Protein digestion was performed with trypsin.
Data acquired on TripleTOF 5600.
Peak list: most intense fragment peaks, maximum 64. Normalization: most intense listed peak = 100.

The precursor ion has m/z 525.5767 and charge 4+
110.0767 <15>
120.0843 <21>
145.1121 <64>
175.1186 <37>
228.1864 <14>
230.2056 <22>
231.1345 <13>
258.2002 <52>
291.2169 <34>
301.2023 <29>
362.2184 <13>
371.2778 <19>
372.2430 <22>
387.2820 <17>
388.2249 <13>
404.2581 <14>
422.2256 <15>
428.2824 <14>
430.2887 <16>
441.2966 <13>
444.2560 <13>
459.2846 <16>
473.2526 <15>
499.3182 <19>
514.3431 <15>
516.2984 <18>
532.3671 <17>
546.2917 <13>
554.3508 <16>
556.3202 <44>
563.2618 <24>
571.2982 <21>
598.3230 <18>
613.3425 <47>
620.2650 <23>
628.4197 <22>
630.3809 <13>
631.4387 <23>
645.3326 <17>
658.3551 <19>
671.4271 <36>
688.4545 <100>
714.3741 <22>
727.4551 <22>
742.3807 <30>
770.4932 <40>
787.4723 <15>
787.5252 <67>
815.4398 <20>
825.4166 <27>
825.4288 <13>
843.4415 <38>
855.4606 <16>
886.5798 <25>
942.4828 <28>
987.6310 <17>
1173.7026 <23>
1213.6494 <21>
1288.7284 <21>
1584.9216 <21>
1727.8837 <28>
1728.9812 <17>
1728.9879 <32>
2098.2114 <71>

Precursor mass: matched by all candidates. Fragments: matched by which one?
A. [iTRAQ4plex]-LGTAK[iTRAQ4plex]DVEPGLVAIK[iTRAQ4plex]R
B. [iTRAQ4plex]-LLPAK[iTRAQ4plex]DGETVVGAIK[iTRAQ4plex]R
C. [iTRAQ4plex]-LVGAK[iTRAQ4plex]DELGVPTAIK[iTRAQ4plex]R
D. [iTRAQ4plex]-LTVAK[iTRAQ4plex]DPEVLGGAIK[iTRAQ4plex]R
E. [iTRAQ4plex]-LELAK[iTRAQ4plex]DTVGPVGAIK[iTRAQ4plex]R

Candidate B. A count of matched b and y ions gives 2 for A, 10 for B, 2 for C, 3 for D and 4 for E.

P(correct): 99%
Fragment matches: y1 (175.1186); b2 (371.2778); y2-NH3 (430.2887); GAIK[iTRAQ4plex] internal (514.3431); PAK[iTRAQ4plex]D internal (556.3202); PAK[iTRAQ4plex]DG internal (613.3425); y4 (631.4387); y5-NH3 (671.4271); y5 (688.4545); PAK[iTRAQ4plex]DGE internal (742.3807); y6-NH3 (770.4932); y6 (787.5252); y7 (886.5798); y8 (987.6310); y10 (1173.7026); y11 (1288.7284); y14 (1728.9879)